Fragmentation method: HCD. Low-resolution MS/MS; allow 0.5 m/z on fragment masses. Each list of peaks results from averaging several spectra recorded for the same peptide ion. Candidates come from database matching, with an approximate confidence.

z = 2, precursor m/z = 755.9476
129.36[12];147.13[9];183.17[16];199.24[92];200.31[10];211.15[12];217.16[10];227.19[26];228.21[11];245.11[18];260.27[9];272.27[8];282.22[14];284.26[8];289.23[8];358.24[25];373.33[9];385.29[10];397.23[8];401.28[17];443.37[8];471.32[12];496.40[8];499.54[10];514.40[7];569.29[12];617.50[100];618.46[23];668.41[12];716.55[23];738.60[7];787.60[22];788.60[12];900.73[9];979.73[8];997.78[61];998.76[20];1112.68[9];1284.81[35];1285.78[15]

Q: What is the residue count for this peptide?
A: The peptide is 14 residues long.

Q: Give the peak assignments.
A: 147.13 y1; 199.24 a2; 227.19 b2; 260.27 y2; 284.26 b3; 373.33 y3; 496.40 b5-H2O; 499.54 y9²⁺; 514.40 b5; 617.50 y5; 618.46 y5+i; 716.55 y6; 787.60 y7; 788.60 y7+i; 900.73 y8; 979.73 y9-H2O; 997.78 y9; 998.76 y9+i; 1112.68 y10; 1284.81 y12; 1285.78 y12+i

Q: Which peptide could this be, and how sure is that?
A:
1. IIGDDPLAVPFLIK 99%

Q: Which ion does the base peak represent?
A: The annotation at m/z 617.50 is y5, which stands for the last 5 residues (PFLIK), charge 1+.